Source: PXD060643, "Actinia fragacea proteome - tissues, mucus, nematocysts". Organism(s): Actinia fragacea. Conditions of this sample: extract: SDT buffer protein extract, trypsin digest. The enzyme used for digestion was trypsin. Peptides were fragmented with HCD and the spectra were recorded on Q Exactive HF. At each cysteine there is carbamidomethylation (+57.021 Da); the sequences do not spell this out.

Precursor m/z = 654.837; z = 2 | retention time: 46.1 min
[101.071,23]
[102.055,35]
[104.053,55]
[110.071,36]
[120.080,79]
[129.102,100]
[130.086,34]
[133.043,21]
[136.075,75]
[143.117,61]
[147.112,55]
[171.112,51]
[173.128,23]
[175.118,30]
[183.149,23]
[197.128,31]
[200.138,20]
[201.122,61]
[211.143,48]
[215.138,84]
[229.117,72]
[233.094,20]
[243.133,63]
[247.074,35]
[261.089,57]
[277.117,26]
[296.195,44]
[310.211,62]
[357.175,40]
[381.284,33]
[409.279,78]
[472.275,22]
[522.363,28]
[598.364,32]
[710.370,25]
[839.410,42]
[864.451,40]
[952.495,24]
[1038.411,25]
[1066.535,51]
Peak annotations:
- 147.112: y(1)
- 710.370: y(6)
- 839.410: y(7)
- 952.495: y(8)
- 1066.535: y(9)
- 243.133: b(2)
- 357.175: b(3)
- 129.102: y(1)-H2O
- 130.086: y(1)-NH3
- 215.138: a(2)
- 102.055: imm E
- 136.075: imm Y
Ranked matches:
1) IENLEEYTGLK (prob. 99%)
Modifications: none
Elemental formula: C58H93N13O21
Calculated mass: 1307.6609 Da
Matched intensity: 36%
Cleavages seen: 5 of 10
Protein: Dynein assembly factor 1, axonemal-like (LOC116306433, A0A6P8IYV9)
Position in protein: 54-64
Measured neutral mass: 1307.659 Da